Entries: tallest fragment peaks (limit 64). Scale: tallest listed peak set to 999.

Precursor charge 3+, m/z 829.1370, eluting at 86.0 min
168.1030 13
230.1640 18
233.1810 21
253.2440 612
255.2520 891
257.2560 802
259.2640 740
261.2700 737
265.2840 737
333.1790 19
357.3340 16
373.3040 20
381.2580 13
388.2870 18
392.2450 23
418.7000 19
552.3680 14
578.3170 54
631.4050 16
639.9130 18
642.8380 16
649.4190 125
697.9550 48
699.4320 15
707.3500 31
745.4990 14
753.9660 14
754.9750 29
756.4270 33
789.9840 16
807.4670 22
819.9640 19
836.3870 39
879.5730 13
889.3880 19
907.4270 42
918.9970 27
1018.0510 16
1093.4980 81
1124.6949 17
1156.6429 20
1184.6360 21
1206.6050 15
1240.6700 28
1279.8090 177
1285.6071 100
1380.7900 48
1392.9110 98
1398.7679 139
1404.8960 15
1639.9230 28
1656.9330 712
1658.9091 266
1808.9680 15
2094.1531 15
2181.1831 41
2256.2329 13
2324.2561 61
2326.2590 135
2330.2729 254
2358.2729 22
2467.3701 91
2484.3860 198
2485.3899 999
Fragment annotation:
  552.3680 y2
  649.4190 y3
  1279.8090 y6
  1392.9110 y7
  789.9840 y9(2+)
  2094.1531 y14
  392.2450 b1
  578.3170 b3
  707.3500 b4
  836.3870 b5
  907.4270 b6
  1093.4980 b8
  1206.6050 b9
  918.9970 b12(2+)
  1018.0510 b14(2+)
  631.4050 y3-H2O
  1285.6071 b10-H2O
  2485.3899 p
Possible peptides: {"(+304.21)-SADEEAADLPTK(+304.21)PTK(+304.21)": "probable"}
Modifications: a TMTpro tag on the N-terminus, a TMTpro tag on K12 and a TMTpro tag on K15 | Calculated mass: 2484.3893 Da | Precursor mass error: -0.1 ppm | Intensity explained: 21% | Order taken from the database: A2-D3, A7-D8, P10-K12

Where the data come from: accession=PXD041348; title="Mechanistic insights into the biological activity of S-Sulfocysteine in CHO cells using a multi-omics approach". Sample from Cricetulus griseus. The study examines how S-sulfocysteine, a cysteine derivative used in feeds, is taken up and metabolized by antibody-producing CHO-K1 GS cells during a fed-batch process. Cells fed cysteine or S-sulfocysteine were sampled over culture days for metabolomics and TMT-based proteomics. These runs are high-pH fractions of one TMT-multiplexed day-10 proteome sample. Sample conditions: run type: fraction series; strain: CHO-K1 GS; material: cells; extract: tryptic peptides, high pH reversed-phase fraction; fraction: fraction 2. Protein digestion was performed with trypsin. Measured on timsTOF Pro.